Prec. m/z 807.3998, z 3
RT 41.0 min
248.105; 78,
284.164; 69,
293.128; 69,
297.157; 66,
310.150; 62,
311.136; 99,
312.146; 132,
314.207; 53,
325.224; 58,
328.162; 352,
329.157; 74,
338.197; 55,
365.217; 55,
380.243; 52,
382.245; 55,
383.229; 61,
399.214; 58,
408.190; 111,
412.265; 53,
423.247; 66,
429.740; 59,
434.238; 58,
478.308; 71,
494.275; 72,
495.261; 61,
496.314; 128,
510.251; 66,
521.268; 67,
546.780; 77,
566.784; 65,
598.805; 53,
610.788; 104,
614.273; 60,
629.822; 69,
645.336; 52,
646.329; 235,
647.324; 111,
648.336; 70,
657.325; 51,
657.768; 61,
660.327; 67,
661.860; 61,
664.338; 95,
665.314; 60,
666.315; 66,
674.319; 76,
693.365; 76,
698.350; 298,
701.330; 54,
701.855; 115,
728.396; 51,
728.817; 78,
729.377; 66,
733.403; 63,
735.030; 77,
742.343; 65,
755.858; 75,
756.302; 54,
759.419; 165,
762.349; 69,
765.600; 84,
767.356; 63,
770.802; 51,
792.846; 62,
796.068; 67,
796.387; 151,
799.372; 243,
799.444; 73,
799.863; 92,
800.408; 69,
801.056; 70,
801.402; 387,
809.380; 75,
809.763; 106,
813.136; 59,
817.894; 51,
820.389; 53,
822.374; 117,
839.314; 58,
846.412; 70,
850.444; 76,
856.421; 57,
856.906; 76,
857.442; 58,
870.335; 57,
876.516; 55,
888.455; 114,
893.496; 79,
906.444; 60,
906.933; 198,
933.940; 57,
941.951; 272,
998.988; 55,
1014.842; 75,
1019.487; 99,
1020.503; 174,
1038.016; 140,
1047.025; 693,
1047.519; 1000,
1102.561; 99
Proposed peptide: QAQPIATISYQEAMELSHFGAK
Certainty: high, 90%
Also possible: -
Modified residues: none
Precursor mass error: -2.7 ppm
Explained intensity: 48%
Bond coverage: 10 of 21
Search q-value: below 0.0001
Neutral mass: 2419.178 Da
Marked peaks: 297.16 int(AQP) | 310.15 b3-H2O+ | 311.14 b3-NH3+ | 328.16 b3+ | 383.23 int(PIAT) | 408.19 b4-NH3+ | 496.31 int(PIATI) | 510.25 y9++ | 521.27 b5-NH3+ | 646.33 y6+ | 665.31 y12-H2O++ | 674.32 y12++ | 693.37 b7-NH3+ | 698.35 y19+++ | 755.86 y13++ | 759.42 y7+ | 799.37 y14++ | 801.40 p-H2O+++ | 888.46 y8+ | 906.44 y16++ | 941.95 y17++ | 1019.49 y9+ | 1038.02 y19-H2O++ | 1047.03 y19++ | 1047.52 y19++ isotope

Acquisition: Species: Flavobacterium sp. F52. Proteins were proteolysed with trypsin. Instrument: Orbitrap Fusion.